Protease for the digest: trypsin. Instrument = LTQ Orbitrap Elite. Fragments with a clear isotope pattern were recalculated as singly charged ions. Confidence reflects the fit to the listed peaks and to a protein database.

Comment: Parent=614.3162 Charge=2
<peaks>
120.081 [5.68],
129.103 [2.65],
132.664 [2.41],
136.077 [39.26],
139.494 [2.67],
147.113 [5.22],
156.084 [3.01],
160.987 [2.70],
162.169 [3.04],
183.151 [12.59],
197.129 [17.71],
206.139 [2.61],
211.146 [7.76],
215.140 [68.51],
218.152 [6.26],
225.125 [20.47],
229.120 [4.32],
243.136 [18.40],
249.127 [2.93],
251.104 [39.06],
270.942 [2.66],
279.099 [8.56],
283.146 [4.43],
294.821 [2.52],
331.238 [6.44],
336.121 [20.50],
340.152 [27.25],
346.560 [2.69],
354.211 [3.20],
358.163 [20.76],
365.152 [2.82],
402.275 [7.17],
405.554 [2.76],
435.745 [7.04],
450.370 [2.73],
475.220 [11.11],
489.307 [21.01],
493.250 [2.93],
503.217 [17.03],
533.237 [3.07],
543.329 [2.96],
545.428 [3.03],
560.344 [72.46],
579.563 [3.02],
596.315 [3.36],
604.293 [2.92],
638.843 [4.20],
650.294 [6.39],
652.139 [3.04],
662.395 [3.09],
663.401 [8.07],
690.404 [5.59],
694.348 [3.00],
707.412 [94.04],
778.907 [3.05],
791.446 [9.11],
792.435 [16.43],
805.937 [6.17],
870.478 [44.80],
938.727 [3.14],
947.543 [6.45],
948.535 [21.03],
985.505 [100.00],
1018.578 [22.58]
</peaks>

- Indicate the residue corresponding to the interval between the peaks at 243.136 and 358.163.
  A difference of 115.027 is observed; it matches aspartate (D), residue mass 115.027.

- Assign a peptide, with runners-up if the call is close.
    ELDYFASALAK (99%)

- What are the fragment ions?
  147.113 (y_1), 218.152 (y_2), 331.238 (y_3), 402.275 (y_4), 489.307 (y_5), 560.344 (y_6), 707.412 (y_7), 354.211 (y_7^2), 870.478 (y_8), 435.745 (y_8^2), 985.505 (y_9), 493.250 (y_9^2), 243.136 (b_2), 358.163 (b_3), 129.103 (y_1-H2O), 225.125 (b_2-H2O), 340.152 (b_3-H2O), 503.217 (b_4-H2O), 650.294 (b_5-H2O), 215.140 (a_2), 229.120 (int. LD), 251.104 (int. DY-CO), 279.099 (int. DY), 120.081 (imm F), 136.077 (imm Y)

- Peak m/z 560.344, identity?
  The peak at m/z 560.344 is assigned to y_6, which represents the last 6 residues (ASALAK), charge 1+.

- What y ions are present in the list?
  y1, y2, y3, y4, y5, y6, y7, y8 and y9.